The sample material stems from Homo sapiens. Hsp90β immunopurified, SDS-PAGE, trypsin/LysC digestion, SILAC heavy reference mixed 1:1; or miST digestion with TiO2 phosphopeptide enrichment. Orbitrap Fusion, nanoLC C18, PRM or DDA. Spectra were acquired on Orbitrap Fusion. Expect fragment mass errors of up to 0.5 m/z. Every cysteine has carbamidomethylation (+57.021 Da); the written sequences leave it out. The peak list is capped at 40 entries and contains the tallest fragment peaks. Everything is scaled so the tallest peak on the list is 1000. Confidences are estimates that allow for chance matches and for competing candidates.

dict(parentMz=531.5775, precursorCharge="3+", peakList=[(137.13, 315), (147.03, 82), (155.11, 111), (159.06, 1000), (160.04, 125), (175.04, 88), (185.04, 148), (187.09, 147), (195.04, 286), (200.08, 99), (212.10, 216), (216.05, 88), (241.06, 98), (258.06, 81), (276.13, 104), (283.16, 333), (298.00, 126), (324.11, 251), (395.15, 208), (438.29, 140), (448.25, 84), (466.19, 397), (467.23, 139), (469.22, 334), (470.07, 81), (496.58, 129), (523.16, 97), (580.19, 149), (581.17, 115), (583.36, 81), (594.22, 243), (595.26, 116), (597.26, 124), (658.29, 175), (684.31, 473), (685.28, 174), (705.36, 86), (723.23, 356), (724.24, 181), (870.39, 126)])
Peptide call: GHEAAQEWSQGEAGK[Label:13C(6)15N(2)]
Estimated confidence: 99%
Formula: C60[13C]6H97N19[15N]2O25 | Theoretical neutral mass: 1591.7106 Da | Mass error: +0.0 ppm | Backbone bonds with an ion: 12 of 14 | Protein: Speckle targeted PIP5K1A-regulated poly(A) polymerase (TUT1, Q9H6E5) | Location: 742-756 | Stretches of unproven order: G1-H2, G11-E12
Annotation:
137.13,y1-H2O
155.11,y1
159.06,imm W
195.04,b2
212.10,y2
283.16,y3
324.11,b3
395.15,b4
448.25,b5-H2O
466.19,b5
467.23,b5 iso1
469.22,y5
470.07,y5 iso1
594.22,b6
595.26,b6 iso1
597.26,y6
684.31,y7
685.28,y7 iso1
723.23,b7
724.24,b7 iso1
870.39,y8